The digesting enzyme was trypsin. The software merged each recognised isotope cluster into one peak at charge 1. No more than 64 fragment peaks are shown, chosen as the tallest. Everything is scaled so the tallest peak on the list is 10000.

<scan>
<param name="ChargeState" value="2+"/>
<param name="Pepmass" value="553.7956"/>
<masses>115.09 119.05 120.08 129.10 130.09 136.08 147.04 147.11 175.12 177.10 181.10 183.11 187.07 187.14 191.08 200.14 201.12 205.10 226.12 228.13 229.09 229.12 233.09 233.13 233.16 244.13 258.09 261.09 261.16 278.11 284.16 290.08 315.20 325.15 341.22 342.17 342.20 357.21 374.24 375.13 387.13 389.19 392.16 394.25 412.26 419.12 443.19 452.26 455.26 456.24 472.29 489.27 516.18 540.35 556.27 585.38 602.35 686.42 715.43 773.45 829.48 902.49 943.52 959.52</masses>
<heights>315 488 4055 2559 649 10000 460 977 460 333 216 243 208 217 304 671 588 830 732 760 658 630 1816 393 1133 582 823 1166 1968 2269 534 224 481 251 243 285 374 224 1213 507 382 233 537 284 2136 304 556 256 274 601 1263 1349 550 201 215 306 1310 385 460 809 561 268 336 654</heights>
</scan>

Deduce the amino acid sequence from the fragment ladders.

For precursor m/z 553.7956 and charge 2+: neutral mass 1105.577 Da.

y series, C-terminal residue first, counted from water plus a proton (19.018):
y1 147.11: +128.09 = K
y2 261.16: +114.05 = N
y3 374.24: +113.08 = L/I
y4 489.27: +115.03 = D
y5 602.35: +113.08 = L/I
y6 715.43: +113.08 = L/I
y7 829.48: +114.05 = N
y8 943.52: +114.04 = N
Gap from the last y ion to MH+: 163.06 = Y

b ions, from the N-terminus, starting at a proton (1.007):
b2 278.11: +277.10 = a mass that would fit N + Y
b3 392.16: +114.05 = N

matched_peptide = YNNLLDLNK; calculated_mass = 1105.577 Da. The steps do not tell L from I, so the letters chosen there are not shown by the ladders.

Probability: 99%
Explained peaks: y1 at 147.11; y2 at 261.16; y3 at 374.24; y4 at 489.27; y5 at 602.35; y6 at 715.43; y7 at 829.48; y8 at 943.52; b2 at 278.11; b3 at 392.16; y1-H2O at 129.10; y1-NH3 at 130.09; y2-NH3 at 244.13; y3-NH3 at 357.21; b2-NH3 at 261.09; b3-NH3 at 375.13; internal NL-CO at 200.14; internal LD-CO at 201.12; internal NL at 228.13; internal NN at 229.09; internal LD at 229.12; internal NLL at 341.22; internal LLD at 342.20; internal NNLL at 455.26; internal NLLD at 456.24; immonium Y at 136.08